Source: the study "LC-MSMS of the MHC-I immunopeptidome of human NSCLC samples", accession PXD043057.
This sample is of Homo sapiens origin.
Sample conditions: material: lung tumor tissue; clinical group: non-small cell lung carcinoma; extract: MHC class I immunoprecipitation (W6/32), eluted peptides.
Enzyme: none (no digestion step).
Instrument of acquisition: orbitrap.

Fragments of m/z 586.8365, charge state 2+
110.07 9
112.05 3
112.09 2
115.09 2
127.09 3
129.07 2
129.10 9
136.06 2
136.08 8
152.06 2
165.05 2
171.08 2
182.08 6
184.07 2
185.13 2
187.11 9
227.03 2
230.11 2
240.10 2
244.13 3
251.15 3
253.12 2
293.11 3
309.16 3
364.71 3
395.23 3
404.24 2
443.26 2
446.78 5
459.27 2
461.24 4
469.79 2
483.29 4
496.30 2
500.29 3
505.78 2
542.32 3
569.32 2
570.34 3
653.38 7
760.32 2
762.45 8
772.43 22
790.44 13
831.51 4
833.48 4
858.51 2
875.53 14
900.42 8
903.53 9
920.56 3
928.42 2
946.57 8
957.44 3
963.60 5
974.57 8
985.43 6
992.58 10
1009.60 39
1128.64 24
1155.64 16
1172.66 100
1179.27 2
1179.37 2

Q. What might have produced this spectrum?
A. TQRRKHLAY, probability 0.99

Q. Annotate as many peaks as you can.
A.
110.07 imm(H)
112.09 imm(R-NH3)
136.08 imm(Y)
182.08 y1
230.11 b2
253.12 y2
395.23 b6-H2O++
404.24 b6++
496.30 b8++
542.32 b4
653.38 b5-NH3
790.44 b6-NH3
903.53 b7-NH3
920.56 b7
974.57 b8-NH3
1172.66 parent

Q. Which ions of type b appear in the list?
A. b2, b4, b6, b7 and b8.

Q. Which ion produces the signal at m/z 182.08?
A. The annotation at m/z 182.08 is y1, which stands for the last residue (Y), charge 1+.

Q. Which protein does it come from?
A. Small G protein signaling modulator 3 (SGSM3, Q96HU1), residues 368 to 376.